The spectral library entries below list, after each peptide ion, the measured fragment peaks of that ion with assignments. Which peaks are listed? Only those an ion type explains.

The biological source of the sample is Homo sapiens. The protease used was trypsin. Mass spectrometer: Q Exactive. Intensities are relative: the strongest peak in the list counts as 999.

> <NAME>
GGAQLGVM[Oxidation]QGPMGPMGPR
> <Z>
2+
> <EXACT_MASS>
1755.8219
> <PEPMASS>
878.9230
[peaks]
101.072(447) (immonium Q) / 175.120(155) (y1) / 186.089(839) (b3) / 272.172(227) (y2) / 314.148(311) (b4)
614.310(453) (y6) / 842.406(484) (y8) / 899.428(992) (y9) / 1027.481(468) (y10) / 1110.522(614) (y11-CH4SO)
1174.521(292) (y11) / 1266.613(999) (y13-CH4SO) / 1330.606(254) (y13)
Probability: 99%

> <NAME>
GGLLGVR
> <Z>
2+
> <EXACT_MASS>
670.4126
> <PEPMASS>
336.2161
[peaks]
112.088(54) (immonium R-NH3) / 129.103(150) (int(GV-CO)) / 157.098(68) (int(GV)) / 158.093(204) (y1-NH3) / 171.114(62) (int(GL))
175.120(578) (y1) / 200.141(999) (a3) / 228.136(141) (b3) / 257.162(49) (y2-NH3) / 274.189(87) (y2)
314.184(149) (y3-NH3) / 331.211(829) (y3) / 427.269(148) (y4-NH3) / 444.296(836) (y4) / 557.381(97) (y5)
Probability: 99%